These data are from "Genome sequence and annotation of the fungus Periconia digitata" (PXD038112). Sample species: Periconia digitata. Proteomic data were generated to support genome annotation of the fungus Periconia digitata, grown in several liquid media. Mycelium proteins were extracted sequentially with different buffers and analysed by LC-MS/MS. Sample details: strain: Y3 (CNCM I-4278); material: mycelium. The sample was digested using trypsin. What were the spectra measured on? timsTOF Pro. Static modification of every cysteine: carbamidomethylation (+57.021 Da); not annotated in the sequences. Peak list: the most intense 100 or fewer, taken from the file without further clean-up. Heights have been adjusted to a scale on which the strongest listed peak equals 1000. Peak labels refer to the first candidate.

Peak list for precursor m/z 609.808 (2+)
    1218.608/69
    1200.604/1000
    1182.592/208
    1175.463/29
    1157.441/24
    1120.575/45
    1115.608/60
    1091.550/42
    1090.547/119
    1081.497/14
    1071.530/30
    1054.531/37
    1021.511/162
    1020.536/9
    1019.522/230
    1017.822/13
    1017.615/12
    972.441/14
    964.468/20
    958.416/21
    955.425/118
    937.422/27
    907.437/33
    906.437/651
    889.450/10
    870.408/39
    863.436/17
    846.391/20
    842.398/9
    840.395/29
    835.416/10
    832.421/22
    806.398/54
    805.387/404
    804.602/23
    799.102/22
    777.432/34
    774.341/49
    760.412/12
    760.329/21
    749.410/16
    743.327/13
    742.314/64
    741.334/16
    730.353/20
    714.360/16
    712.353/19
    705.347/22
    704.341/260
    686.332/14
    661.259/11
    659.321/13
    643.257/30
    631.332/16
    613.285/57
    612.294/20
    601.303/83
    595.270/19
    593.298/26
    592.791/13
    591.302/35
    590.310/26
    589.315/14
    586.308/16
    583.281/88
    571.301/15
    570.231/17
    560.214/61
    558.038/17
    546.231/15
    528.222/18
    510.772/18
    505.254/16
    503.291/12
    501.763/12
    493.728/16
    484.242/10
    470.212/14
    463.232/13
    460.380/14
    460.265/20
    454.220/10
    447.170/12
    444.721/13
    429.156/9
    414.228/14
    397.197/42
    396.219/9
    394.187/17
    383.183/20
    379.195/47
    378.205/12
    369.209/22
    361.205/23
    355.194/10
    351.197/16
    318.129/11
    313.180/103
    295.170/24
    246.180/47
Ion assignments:
246.180,y2
361.205,y3
589.315,y5
704.341,y6
805.387,y7
906.437,y8
1019.522,y9
1090.547,y10
313.180,b3
414.228,b4
571.301,y5-H2O
686.332,y6-H2O
394.187,y7-H2O(2+)
444.721,y8-H2O(2+)
295.170,b3-H2O
396.219,b4-H2O
612.294,b6-H2O
613.285,b6-NH3
741.334,b7-H2O
742.314,b7-NH3
840.395,b8-H2O
955.425,b9-H2O
601.303,p-NH3(2+)
1218.608,p
318.129,internal TTD
447.170,internal TTDE
705.347,y6 iso1
907.437,y8 iso1
1091.550,y10 iso1
Candidates, best first:
  QALTTDEVDVK: very high
Modifications: none | Elemental formula: C51H87N13O21 | Monoisotopic mass: 1217.6139 Da | Share of listed intensity explained: 47% | Bonds covered: 8 of 10 | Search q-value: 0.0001 | Taxon: Periconia digitata | Precursor neutral mass: 1217.601 Da